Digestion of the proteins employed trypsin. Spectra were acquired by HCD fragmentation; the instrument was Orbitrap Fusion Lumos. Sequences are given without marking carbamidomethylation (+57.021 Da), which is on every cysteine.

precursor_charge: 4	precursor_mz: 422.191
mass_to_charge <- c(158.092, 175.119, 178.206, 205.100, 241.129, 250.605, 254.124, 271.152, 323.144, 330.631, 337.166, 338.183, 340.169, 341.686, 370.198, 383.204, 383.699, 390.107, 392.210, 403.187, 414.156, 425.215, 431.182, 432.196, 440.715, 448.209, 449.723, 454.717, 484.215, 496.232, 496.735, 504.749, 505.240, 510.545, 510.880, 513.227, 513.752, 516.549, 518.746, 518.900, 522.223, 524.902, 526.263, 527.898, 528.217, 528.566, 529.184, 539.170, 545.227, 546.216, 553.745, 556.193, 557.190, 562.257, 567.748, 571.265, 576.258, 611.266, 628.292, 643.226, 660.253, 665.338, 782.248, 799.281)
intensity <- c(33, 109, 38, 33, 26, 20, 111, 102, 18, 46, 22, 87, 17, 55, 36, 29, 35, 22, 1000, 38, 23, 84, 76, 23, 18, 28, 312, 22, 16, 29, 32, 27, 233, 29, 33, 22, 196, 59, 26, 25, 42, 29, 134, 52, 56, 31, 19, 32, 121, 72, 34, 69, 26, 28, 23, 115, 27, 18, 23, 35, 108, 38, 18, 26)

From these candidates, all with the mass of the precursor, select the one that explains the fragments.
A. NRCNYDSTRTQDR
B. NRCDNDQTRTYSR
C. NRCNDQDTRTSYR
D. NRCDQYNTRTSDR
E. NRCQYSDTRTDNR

The peptide is NRCNDQDTRTSYR (C).

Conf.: almost certain, 99%
Peak assignments: y1-NH3 at 158.092, y1 at 175.119, b2-NH3 at 254.124, b2 at 271.152, b5²⁺ at 330.631, y2 at 338.183, y5²⁺ at 341.686, y6-H2O²⁺ at 383.204, y6-NH3²⁺ at 383.699, int CND at 390.107, y6²⁺ at 392.210, a3 at 403.187, b3-NH3 at 414.156, y3 at 425.215, b3 at 431.182, y7-H2O²⁺ at 440.715, y7²⁺ at 449.723, y8-H2O²⁺ at 504.749, y8-NH3²⁺ at 505.240, y8²⁺ at 513.752, y4 at 526.263, b4 at 545.227, y9-H2O²⁺ at 562.257, y9²⁺ at 571.265, y10²⁺ at 628.292, b5-NH3 at 643.226, b5 at 660.253, y5-NH3 at 665.338